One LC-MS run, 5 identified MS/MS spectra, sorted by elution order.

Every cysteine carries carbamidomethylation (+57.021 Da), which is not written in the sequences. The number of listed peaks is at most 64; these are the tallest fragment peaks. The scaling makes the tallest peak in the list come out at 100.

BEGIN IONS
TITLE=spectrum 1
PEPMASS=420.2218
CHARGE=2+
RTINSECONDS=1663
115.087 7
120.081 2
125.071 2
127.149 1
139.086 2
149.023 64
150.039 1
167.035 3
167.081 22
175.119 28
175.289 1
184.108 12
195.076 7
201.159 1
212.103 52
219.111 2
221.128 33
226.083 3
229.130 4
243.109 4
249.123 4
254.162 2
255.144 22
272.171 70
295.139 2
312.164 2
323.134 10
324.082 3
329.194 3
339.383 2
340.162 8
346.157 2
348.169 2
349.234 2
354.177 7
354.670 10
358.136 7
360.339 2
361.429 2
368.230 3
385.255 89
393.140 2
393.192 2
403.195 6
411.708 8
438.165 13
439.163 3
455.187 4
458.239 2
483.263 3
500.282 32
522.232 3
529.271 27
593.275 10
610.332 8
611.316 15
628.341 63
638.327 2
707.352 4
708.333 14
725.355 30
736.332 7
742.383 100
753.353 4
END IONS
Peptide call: PNQDLPR
Posterior probability: 99%
Next best: none
Elemental formula: C35H58N12O12
Theoretical neutral mass: 838.4297 Da
Peaks accounted for: 175.119: y1, 184.108: a2, 195.076: b2-NH3, 212.103: b2, 243.109: internal NQ, 254.162: y2-H2O, 255.144: y2-NH3, 272.171: y2, 312.164: a3, 323.134: b3-NH3, 340.162: b3, 358.136: internal NQD, 368.230: y3-NH3, 385.255: y3, 411.708: precursor-NH3²⁺, 438.165: b4-NH3, 455.187: b4, 500.282: y4, 610.332: y5-H2O, 611.316: y5-NH3, 628.341: y5, 725.355: y6-NH3, 742.383: y6

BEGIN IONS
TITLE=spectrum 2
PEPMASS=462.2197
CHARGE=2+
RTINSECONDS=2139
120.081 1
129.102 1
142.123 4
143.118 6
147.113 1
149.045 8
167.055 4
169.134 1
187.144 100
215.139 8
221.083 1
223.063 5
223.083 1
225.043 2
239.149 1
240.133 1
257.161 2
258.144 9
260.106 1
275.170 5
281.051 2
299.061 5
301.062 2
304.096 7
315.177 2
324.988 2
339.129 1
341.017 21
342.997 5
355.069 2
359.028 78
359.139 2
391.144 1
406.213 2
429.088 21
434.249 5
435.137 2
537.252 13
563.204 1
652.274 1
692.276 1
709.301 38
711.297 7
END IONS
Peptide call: TIGDMMQK
Posterior probability: 99%
Next best: none
Elemental formula: C37H66N10O13S2
Theoretical neutral mass: 922.4252 Da
Peaks accounted for: 129.102: y1-H2O, 147.113: y1, 187.144: a2, 215.139: b2, 257.161: y2-H2O, 258.144: y2-NH3, 260.106: internal MQ, 275.170: y2, 304.096: internal GDM, 391.144: internal MMQ, 406.213: y3, 435.137: internal GDMM, 537.252: y4, 652.274: y5, 692.276: y6-NH3, 709.301: y6

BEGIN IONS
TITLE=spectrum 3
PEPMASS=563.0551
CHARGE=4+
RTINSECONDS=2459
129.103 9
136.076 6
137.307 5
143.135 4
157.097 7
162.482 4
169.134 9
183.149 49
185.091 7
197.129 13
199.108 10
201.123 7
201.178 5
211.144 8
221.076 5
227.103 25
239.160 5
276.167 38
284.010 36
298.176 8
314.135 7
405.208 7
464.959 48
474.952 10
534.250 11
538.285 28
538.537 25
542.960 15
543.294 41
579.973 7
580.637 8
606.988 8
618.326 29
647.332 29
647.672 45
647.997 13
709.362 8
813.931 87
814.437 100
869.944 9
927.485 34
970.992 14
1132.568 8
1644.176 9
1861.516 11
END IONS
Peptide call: VPISPEPLQRPEMLKEETR
Posterior probability: 90%
Next best: none
Elemental formula: C98H165N27O31S
Theoretical neutral mass: 2248.1886 Da
Peaks accounted for: 169.134: a2, 197.129: b2, 276.167: y2, 298.176: internal PIS, 314.135: internal SPE, 405.208: y3, 534.250: y4, 538.285: y18⁴⁺, 538.537: y18⁴⁺+i, 542.960: y13³⁺, 618.326: y15³⁺, 647.332: y16³⁺, 647.672: y16³⁺+i, 813.931: y13²⁺, 814.437: y13²⁺+i, 869.944: y14-NH3²⁺, 1132.568: y9

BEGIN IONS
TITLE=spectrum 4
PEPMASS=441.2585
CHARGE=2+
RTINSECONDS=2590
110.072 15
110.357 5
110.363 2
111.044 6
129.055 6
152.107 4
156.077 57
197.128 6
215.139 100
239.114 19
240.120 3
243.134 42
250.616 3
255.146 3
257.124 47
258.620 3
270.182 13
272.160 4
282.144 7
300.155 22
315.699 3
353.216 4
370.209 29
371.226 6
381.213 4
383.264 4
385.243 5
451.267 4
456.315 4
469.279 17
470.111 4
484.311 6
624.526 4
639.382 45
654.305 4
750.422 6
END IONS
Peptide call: LEGLVLTH
Posterior probability: 99%
Next best: none
Elemental formula: C40H68N10O12
Theoretical neutral mass: 880.5018 Da
Peaks accounted for: 110.072: imm H, 156.077: y1, 215.139: a2, 239.114: y2-H2O, 240.120: y2-H2O+i, 243.134: b2, 257.124: y2, 270.182: internal GLV, 272.160: a3, 282.144: b3-H2O, 300.155: b3, 370.209: y3, 383.264: internal GLVL, 451.267: y4-H2O, 469.279: y4, 639.382: y6

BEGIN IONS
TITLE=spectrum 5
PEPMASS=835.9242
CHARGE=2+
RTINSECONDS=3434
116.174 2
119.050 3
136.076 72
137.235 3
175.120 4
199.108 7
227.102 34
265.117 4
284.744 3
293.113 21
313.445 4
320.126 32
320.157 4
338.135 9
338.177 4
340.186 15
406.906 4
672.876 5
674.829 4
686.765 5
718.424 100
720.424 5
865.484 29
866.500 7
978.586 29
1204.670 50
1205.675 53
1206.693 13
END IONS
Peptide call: SSYEPELFPGLIYR
Posterior probability: 99%
Next best: none
Elemental formula: C79H115N17O23
Theoretical neutral mass: 1669.8352 Da
Peaks accounted for: 136.076: imm Y, 175.120: y1, 199.108: internal EP-CO, 227.102: internal EP, 265.117: internal YE-CO, 293.113: internal YE, 320.126: b3-H2O, 338.135: b3, 338.177: y2, 340.186: internal PEL, 718.424: y6, 865.484: y7, 978.586: y8, 1204.670: y10, 1205.675: y10+i

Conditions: The sample derives from Homo sapiens. Fragmentation: HCD.